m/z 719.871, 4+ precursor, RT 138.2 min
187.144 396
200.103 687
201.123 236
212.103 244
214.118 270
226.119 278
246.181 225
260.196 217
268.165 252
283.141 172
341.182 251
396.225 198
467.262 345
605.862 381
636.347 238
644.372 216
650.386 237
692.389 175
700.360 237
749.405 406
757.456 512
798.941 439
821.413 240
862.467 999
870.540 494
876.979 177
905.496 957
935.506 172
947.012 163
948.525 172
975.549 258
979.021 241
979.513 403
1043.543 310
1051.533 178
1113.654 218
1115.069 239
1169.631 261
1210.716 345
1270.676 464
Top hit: GAAATLYGSGAM[Oxidation]GGVVNITGHLPDKFEVK [secure]
PTMs: oxidation on M12 | Share of listed intensity explained: 53% | Cleavages seen: 14 of 28 | Stretches of unproven order: G1-A3, A4-Y7, G8-A11, G14-V15, G20-H21, P23-D24, K25-E27, V28-K29
Fragment assignments:
187.144 396 unassigned
200.103 687 b3
201.123 236 unassigned
212.103 244 unassigned
214.118 270 internal VN
226.119 278 unassigned
246.181 225 y2
260.196 217 unassigned
268.165 252 unassigned
283.141 172 unassigned
341.182 251 internal PDK
396.225 198 unassigned
467.262 345 b6-18
605.862 381 unassigned
636.347 238 unassigned
644.372 216 unassigned
650.386 237 y5
692.389 175 y12^2
700.360 237 unassigned
749.405 406 y13^2
757.456 512 unassigned
798.941 439 y14^2
821.413 240 unassigned
862.467 999 y7
870.540 494 unassigned
876.979 177 y16^2
905.496 957 y17^2
935.506 172 unassigned
947.012 163 y18-64^2
948.525 172 unassigned
975.549 258 y8
979.021 241 y18^2
979.513 403 unassigned
1043.543 310 unassigned
1051.533 178 unassigned
1113.654 218 unassigned
1115.069 239 y22^2
1169.631 261 y10
1210.716 345 unassigned
1270.676 464 y11

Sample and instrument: The sample material stems from Chlorobaculum tepidum TLS. Conditions of this sample: material: whole cell lysate; time: 20 hours post incubation. Digestion was done with trypsin. The experiment used HCD for fragmentation.